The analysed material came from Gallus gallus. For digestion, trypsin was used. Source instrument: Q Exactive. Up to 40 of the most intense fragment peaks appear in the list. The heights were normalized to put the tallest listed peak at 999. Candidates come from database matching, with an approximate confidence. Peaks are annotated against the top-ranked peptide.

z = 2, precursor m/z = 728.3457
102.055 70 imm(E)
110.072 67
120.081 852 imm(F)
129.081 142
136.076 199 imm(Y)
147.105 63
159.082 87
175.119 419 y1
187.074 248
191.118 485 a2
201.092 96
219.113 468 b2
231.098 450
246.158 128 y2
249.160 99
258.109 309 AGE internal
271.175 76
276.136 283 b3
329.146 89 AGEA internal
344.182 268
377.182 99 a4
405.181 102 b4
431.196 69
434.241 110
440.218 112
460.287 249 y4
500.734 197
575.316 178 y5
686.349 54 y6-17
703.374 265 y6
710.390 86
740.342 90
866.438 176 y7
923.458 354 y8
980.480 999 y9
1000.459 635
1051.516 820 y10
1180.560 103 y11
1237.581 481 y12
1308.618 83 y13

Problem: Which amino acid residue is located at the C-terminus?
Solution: It is arginine (R).

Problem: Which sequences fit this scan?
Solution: FAGEAGGYQDTIAR (99%)